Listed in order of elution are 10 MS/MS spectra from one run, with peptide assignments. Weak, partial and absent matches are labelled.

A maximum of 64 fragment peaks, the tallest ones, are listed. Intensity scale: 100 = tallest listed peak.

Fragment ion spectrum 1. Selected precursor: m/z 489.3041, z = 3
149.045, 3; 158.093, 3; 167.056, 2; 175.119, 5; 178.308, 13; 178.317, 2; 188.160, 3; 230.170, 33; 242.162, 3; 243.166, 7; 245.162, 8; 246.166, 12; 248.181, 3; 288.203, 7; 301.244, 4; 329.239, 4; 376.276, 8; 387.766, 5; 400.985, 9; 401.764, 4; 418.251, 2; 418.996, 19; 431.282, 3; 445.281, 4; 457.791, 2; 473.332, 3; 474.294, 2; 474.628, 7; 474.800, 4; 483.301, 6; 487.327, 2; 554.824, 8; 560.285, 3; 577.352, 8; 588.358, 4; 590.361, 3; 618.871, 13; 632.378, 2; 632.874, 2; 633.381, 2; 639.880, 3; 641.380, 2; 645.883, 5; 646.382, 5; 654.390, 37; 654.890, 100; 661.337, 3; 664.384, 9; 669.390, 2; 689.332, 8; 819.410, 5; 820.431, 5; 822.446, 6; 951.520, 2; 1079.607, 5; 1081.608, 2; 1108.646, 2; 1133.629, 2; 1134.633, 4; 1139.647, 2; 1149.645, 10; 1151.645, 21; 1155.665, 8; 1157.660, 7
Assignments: 376.28 -> y1 +K[TMT6plex] | 577.35 -> y4 +SGG | 664.38 -> y5 +S | 822.45 -> y7 +GT | 590.36 -> y8++ +K[TMT6plex] | 401.76 -> b4++ | 445.28 -> b5++ +S | 483.30 -> precursor-H2O+++ | 230.17 -> cleaved tag
Peptide call: [TMT6plex]-GK[TMT6plex]GTSSGGK[TMT6plex] (likely)
Precursor neutral mass: 1464.890 Da

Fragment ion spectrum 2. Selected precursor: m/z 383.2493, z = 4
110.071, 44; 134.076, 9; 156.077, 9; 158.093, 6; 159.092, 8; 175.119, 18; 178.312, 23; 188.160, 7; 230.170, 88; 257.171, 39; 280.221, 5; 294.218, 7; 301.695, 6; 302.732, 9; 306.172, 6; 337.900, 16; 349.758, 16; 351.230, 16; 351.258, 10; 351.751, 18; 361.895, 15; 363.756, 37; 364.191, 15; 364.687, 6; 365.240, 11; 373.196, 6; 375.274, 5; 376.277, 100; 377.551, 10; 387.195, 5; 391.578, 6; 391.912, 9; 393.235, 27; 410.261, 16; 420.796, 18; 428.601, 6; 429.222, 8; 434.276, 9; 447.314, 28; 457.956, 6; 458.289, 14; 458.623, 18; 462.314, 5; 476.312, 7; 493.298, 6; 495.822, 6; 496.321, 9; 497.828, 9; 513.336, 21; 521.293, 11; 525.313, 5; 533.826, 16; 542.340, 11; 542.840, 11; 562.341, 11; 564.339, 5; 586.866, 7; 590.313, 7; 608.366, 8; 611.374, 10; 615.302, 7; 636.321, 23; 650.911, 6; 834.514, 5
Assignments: 376.28 -> y1 +K[TMT6plex] | 447.31 -> y2 +A | 562.34 -> y3 +D | 294.22 -> b1++ +[TMT6plex]-K[TMT6plex] | 420.80 -> b3++ +RP | 542.34 -> b5++ +QD | 361.90 -> b5+++ | 363.76 -> b2-NH3++ | 476.31 -> b4-NH3++ | 533.83 -> b5-NH3++ | 230.17 -> cleaved tag | 542.84 -> b5++ M+1
Peptide call: [TMT6plex]-K[TMT6plex]RPQDAK[TMT6plex] (likely)
Precursor neutral mass: 1528.968 Da

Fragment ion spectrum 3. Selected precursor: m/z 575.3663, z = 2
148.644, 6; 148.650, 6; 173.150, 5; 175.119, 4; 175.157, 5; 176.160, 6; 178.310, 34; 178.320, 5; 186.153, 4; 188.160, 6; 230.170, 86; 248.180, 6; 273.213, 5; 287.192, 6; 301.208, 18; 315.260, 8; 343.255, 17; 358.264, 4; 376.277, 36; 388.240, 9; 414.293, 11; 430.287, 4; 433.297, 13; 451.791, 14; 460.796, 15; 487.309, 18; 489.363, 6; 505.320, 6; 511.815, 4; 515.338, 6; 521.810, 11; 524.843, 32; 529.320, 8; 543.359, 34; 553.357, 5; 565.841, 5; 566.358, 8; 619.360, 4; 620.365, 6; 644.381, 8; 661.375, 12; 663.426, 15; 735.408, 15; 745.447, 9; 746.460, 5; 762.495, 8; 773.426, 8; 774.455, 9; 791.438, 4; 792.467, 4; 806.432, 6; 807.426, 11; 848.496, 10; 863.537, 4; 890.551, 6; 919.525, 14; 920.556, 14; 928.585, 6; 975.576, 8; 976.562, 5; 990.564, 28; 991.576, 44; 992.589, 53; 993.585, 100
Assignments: 376.28 -> y1 +K[TMT6plex] | 489.36 -> y2 +I | 663.43 -> y4 +SS | 762.50 -> y5 +V | 863.54 -> y6 +T | 287.19 -> b1 +[TMT6plex]-G | 388.24 -> b2 +T | 487.31 -> b3 +V | 661.38 -> b5 +SS | 774.46 -> b6 +I | 358.26 -> y1-H2O | 746.46 -> a6 | 566.36 -> precursor-H2O++ | 230.17 -> cleaved tag
Peptide call: [TMT6plex]-GTVSSIK[TMT6plex] (possible)
Precursor neutral mass: 1148.718 Da

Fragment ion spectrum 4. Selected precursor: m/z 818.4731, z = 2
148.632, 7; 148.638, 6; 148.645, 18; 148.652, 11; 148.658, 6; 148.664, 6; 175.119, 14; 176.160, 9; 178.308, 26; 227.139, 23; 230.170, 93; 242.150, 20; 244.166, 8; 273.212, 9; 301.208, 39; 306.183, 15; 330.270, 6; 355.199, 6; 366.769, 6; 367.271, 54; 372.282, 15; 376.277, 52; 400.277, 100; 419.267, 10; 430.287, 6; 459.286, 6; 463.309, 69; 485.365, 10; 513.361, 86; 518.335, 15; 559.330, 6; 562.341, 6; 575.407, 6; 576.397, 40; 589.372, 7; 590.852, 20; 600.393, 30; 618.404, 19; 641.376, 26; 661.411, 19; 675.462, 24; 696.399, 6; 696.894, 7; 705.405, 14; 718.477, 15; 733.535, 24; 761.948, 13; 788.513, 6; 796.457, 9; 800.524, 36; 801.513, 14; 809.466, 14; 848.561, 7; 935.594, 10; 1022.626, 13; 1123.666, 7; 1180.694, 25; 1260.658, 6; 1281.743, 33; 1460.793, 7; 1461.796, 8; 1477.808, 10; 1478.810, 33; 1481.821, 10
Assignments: no assignments
Peptide call: no confident match
Precursor neutral mass: 1634.932 Da

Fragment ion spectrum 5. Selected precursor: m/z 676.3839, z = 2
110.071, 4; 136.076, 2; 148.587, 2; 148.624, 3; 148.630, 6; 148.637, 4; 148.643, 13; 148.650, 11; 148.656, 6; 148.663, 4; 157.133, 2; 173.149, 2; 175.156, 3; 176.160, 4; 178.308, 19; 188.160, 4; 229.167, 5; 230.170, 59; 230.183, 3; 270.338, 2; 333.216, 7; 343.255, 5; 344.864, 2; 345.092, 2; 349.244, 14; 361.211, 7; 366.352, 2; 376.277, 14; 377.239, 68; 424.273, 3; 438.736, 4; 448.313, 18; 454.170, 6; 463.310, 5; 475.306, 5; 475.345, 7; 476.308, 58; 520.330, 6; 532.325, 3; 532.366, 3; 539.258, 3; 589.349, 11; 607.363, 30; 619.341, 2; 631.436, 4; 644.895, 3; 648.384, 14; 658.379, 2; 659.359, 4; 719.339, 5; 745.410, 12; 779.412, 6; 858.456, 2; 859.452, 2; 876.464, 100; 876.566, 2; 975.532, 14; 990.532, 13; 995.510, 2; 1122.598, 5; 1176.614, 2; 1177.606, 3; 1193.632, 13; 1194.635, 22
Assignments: 376.28 -> y1 +K[TMT6plex] | 463.31 -> y2 +S | 520.33 -> y3 +G | 607.36 -> y4 +S | 779.41 -> y6 +GD | 876.46 -> y7 +P | 438.74 -> y7++ | 975.53 -> y8 +V | 377.24 -> b1 +[TMT6plex]-F | 476.31 -> b2 +V | 745.41 -> b5 +PGD | 589.35 -> y4-H2O | 858.46 -> y7-H2O | 349.24 -> a1 | 448.31 -> a2 | 230.17 -> cleaved tag | 859.45 -> y7-H2O M+1
Peptide call: [TMT6plex]-FVPGDSGSK[TMT6plex] (probable)
Theoretical neutral mass: 1350.7549 Da | Explained intensity: 63% | Cleavages seen: 7 of 8 | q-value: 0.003 | Precursor neutral mass: 1350.753 Da

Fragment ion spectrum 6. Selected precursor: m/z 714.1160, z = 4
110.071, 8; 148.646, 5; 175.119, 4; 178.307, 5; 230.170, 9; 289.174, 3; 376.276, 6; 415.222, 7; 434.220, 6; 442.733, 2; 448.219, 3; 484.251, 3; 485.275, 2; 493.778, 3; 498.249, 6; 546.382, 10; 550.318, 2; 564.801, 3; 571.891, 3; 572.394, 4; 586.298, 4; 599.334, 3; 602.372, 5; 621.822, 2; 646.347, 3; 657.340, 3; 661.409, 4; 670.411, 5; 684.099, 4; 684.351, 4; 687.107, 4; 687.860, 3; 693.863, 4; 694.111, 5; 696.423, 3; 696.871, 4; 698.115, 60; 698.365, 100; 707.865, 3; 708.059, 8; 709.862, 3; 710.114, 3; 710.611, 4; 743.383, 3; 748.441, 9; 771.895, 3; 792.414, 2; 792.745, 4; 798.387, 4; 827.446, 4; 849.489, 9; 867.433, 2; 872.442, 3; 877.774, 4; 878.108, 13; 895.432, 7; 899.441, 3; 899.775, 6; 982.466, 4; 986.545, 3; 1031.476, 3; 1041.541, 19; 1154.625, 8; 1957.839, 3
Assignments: no assignments
Peptide call: no peptide assigned
Precursor neutral mass: 2852.435 Da

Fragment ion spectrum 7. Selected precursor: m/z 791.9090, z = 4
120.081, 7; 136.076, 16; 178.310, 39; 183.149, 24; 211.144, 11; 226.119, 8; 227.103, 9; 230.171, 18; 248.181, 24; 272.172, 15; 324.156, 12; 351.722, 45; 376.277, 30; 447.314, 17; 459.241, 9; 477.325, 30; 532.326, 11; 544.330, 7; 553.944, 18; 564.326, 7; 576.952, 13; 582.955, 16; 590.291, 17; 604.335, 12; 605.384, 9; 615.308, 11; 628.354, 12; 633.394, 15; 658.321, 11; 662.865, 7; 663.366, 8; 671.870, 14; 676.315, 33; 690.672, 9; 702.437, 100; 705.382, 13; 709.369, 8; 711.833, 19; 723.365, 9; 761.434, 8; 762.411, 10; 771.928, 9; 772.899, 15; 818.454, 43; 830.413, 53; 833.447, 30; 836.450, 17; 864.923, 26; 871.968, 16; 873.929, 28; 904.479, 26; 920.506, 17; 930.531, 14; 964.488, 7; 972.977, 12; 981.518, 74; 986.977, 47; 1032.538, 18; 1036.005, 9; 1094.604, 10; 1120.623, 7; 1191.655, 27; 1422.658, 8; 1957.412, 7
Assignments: no assignments
Peptide call: not identified
Precursor neutral mass: 3163.607 Da

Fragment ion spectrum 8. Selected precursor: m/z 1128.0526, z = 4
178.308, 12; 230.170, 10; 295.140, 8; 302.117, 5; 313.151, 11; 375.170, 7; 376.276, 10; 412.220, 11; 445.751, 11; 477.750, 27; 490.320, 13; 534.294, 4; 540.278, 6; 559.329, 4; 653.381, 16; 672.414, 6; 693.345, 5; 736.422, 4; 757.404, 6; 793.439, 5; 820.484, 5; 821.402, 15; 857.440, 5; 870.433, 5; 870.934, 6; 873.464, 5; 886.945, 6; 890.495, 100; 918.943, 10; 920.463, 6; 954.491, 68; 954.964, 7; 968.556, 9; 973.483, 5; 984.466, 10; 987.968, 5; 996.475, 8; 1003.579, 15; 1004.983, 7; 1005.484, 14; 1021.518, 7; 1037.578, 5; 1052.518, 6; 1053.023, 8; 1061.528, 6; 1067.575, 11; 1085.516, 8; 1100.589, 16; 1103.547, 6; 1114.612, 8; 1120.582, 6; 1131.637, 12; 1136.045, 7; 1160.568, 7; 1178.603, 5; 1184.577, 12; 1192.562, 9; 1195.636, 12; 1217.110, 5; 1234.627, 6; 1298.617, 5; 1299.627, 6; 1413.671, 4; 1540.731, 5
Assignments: no assignments
Peptide call: unassigned
Precursor neutral mass: 4508.181 Da

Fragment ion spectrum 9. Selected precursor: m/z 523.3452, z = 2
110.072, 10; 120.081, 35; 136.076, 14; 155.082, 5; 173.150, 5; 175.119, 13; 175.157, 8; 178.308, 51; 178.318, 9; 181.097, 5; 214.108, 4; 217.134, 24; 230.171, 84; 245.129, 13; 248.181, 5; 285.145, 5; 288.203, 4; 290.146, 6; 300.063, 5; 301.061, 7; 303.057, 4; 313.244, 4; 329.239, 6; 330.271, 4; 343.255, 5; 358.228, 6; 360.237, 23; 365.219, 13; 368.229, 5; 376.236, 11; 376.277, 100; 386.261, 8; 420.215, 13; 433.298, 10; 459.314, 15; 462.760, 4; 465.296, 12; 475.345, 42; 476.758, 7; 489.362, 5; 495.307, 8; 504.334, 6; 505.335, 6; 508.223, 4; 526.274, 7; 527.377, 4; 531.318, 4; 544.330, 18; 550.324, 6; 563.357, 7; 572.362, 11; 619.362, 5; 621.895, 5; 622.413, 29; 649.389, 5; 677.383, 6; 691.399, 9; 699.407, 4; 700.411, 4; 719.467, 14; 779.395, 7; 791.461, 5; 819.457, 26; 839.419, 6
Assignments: no assignments
Peptide call: unknown
Precursor neutral mass: 1044.676 Da

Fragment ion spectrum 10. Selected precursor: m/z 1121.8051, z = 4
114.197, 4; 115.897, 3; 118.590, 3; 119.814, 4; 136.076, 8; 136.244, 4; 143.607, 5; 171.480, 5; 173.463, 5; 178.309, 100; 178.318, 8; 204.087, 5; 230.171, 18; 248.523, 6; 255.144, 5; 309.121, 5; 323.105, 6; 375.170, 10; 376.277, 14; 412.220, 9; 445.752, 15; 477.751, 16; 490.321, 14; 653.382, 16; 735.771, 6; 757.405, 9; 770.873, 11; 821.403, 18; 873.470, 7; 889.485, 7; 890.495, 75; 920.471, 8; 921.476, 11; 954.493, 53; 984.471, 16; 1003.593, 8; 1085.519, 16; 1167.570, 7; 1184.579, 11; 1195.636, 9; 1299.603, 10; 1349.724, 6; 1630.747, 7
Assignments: no assignments
Peptide call: none found
Precursor neutral mass: 4483.191 Da

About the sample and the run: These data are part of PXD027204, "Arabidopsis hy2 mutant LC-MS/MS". The sample was prepared from Arabidopsis thaliana. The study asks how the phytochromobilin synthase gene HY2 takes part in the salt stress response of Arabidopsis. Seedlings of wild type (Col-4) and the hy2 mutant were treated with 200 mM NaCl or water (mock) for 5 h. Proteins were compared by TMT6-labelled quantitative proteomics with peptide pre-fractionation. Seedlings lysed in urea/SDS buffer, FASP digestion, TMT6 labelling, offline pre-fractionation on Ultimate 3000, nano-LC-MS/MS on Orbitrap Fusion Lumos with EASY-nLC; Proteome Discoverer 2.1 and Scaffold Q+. Sample details: strain: Col-4; material: seedlings; genotype: wild type; medium: half-strength Murashige and Skoog, 1% sucrose, agar; fraction: 5. Cleavage enzyme: trypsin. Instrument and fragmentation method: Orbitrap Fusion Lumos, HCD.